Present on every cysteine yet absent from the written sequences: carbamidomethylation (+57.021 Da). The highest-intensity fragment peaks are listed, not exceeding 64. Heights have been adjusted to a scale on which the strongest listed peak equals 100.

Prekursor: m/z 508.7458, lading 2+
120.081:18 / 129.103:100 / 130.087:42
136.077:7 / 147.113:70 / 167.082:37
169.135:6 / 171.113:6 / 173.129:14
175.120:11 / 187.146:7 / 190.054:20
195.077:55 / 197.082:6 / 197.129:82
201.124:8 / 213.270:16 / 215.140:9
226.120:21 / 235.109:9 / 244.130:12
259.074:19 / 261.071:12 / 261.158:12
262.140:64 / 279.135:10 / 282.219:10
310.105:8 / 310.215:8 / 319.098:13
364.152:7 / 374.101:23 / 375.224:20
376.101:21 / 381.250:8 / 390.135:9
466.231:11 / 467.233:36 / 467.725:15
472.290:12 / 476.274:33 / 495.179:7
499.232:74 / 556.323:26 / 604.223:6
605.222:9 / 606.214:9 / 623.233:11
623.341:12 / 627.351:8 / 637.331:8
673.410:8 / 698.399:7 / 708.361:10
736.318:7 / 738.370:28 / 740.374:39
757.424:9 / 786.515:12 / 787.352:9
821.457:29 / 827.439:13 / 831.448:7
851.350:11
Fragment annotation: 175.120 [y1 +R], 556.323 [y6], 698.399 [y8 +AA], 827.439 [y9 +E], 190.054 [b1 +(ac)-M(ox)], 319.098 [b2 +E], 390.135 [b3 +A]
Putative IDs:
* (ac)-M(ox)EAAPGGLGR (0.90)
Modifications: acetylation on the N-terminus and oxidation on M1
Chemical formula: C41H69N13O15S
Monoisotopic mass: 1015.4757 Da
Precursor mass error: +1.3 ppm
Intensity explained: 8%
Bonds covered: 5 of 9
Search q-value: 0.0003
From protein: Si:dkeyp-72e1.6 (si:dkeyp-72e1.6, E7F694)
Location: 1-10
Neutral mass: 1015.477 Da
Order taken from the database: P5-G9
Probable co-eluting peptide: QM(ox)DFTLDK [z=2] - 147.113 [y1], 262.140 [y2], 375.224 [y3], 476.274 [y4], 623.341 [y5], 738.370 [y6]

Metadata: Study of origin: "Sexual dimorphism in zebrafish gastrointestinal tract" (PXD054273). The biological material was derived from Danio rerio. Sample details: material: gastrointestinal tract. Proteolytic enzyme: trypsin. Acquisition details: instrument Q Exactive HF, fragmentation HCD.